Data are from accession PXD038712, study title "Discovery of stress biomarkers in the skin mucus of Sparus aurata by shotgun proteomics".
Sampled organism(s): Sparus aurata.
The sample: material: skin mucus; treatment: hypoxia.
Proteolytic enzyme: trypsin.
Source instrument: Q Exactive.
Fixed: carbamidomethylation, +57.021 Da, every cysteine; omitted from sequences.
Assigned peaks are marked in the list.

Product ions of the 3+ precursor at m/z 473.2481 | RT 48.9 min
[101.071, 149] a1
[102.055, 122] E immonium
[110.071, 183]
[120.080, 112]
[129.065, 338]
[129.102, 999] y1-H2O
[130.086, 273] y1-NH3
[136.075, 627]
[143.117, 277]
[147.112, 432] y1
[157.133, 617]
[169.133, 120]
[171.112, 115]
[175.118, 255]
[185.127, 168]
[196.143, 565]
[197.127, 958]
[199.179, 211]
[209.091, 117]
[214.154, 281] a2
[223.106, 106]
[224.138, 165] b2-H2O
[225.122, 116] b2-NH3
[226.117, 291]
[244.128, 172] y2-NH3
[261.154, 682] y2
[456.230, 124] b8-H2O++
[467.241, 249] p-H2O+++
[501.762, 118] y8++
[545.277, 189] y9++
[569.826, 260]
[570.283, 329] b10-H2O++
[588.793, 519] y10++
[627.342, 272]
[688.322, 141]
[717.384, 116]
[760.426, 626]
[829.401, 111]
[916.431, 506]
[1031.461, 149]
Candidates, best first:
1. QISSLRDELDNK, high, 90%
Modifications: none
Precursor mass error: +1.1 ppm
Cleavages seen: 5 of 11
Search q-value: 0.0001
Source protein: Kinesin heavy chain (KIF5B, A0A671YIP5)
Position in protein: 715-726
Protein's organism: Sparus aurata
Observed mass: 1416.722 Da
Order not shown by the fragments: Q1-I2, L5-D10